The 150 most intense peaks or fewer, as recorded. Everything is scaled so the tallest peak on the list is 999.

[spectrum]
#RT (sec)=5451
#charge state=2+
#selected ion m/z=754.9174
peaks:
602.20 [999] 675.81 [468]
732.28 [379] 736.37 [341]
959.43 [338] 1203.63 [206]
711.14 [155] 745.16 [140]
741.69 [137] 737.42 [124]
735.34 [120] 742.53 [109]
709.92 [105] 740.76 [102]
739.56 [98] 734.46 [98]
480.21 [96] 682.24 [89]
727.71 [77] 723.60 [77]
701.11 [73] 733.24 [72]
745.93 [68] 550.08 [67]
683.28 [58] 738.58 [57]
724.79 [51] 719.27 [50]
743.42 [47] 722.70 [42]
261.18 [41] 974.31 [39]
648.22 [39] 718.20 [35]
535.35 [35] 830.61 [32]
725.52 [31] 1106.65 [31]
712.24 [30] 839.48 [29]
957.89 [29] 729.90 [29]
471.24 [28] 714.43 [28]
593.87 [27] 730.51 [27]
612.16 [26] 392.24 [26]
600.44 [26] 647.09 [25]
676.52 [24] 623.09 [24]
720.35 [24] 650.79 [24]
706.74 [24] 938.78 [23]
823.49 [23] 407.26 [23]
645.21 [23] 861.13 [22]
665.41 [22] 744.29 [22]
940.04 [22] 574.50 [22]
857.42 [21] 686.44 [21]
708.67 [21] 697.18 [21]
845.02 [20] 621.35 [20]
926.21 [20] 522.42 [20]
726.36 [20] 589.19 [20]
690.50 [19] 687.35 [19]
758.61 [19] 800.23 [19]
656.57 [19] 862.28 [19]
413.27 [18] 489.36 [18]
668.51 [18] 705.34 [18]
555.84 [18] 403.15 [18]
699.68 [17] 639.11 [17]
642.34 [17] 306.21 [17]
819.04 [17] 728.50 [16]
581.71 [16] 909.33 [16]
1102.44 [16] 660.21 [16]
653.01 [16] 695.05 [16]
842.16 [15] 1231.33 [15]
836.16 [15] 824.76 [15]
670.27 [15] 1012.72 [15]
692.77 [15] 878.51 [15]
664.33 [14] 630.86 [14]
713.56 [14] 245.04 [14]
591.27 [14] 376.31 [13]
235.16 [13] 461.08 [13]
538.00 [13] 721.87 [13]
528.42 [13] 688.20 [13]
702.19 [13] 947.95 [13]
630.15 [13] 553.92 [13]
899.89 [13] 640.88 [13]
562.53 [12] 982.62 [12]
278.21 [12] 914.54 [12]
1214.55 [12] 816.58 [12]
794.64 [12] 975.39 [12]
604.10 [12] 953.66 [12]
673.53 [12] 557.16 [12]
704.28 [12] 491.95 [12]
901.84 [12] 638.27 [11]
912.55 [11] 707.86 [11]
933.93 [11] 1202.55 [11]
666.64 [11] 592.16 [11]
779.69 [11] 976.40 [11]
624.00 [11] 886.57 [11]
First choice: SAFPFPITLQEPR(+6.02)
Probability correct: 99%
Modifications: a heavy SILAC label on R13
Calculated monoisotopic mass: 1507.8130 Da
Mass error: +4.8 ppm
Intensity explained: 41%
Bond coverage: 9 of 12
Protein: Vinexin (Sorbs3, Q9R1Z8)
Position in protein: 628-640
Species: Mus musculus
Observed mass: 1507.820 Da
Fragment assignments: 407.26 -> y3, 480.21 -> y8 2+, 535.35 -> y4, 550.08 -> b5, 602.20 -> y10 2+, 647.09 -> b6, 648.22 -> y5, 675.81 -> y11 2+, 711.14 -> y12 2+, 732.28 -> y6-NH3 or a7, 959.43 -> y8, 974.31 -> b9, 975.39 -> b9 isotope, 1106.65 -> y9, 1203.63 -> y10

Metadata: The sample analysed here came from Mus musculus. Conditions of this sample: strain: TtT/GF; material: cultured cells; silac mix: vehicle (light) and SB431542 TGFβ receptor I inhibitor (heavy); fraction: fraction 11. Digestion was done with trypsin. Instrument = LTQ Orbitrap. Fragment m/z values are accurate only to about 0.5.